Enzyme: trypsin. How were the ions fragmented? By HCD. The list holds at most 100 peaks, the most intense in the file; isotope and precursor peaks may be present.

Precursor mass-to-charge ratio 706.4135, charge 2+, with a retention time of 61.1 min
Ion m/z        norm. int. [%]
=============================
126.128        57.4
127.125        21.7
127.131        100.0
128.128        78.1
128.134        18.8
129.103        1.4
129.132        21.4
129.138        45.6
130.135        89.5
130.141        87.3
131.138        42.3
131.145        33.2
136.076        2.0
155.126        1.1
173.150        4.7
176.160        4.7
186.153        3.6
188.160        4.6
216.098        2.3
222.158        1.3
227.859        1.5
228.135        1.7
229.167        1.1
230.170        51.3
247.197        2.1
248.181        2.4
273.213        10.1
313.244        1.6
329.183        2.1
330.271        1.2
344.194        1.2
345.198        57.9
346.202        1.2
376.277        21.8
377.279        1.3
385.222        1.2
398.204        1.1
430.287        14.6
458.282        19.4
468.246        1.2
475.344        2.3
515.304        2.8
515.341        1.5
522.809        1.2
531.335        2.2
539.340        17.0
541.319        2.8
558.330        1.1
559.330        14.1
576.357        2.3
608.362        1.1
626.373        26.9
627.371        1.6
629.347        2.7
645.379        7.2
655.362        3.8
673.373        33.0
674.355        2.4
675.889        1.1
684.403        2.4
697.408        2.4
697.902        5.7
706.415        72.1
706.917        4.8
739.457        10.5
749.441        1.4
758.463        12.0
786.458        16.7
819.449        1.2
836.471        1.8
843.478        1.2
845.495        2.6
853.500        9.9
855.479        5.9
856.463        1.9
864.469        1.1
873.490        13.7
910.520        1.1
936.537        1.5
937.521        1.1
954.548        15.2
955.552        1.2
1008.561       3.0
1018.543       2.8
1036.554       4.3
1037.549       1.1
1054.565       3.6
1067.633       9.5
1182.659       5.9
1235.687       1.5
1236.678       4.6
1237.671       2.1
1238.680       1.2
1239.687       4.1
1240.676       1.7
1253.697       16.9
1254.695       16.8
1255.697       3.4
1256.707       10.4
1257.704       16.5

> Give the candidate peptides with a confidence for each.
[TMT6plex]-DITNLSYK[TMT6plex] (prob. 0.99)

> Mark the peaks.
127.131 = tag reporter, 130.135 = tag reporter, 130.141 = tag reporter, 128.128 = tag reporter, 706.415 = prec 2+, 345.198 = b1, 126.128 = tag reporter, 230.170 = tag ion, 129.138 = tag reporter, 131.138 = tag reporter, 131.145 = tag reporter, 673.373 = b4, 626.373 = y3, 376.277 = y1, 127.125 = tag reporter, 129.132 = tag reporter, 458.282 = b2, 128.134 = tag reporter, 539.340 = y2, 786.458 = b5, 954.548 = y6, 430.287 = a2, 559.330 = b3, 873.490 = b6, 758.463 = a5, 739.457 = y4, 853.500 = y5, 1067.633 = y7, 645.379 = a4, 855.479 = b6-H2O, 697.902 = prec-NH3 2+, 706.917 = prec 2+ iso1, 1036.554 = b7, 655.362 = b4-H2O, 1008.561 = a7, 541.319 = b3-H2O, 1018.543 = b7-H2O, 845.495 = a6, 697.408 = prec-H2O 2+, 216.098 = int TN, 531.335 = a3, 329.183 = int ITN, 136.076 = imm(Y), 856.463 = b6-NH3, 836.471 = y5-NH3, 228.135 = int NL, 627.371 = y3 iso1, 936.537 = y6-H2O, 377.279 = y1 iso1, 346.202 = b1 iso1, 955.552 = y6 iso1, 608.362 = y3-H2O, 1037.549 = b7 iso1, 937.521 = y6-NH3

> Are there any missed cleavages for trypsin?
No site was missed.

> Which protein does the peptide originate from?
Heat shock 70 kDa protein cognate 5 (Hsc70-5, P29845), residues 135 to 142.

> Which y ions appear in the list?
y1, y2, y3, y4, y5, y6 and y7.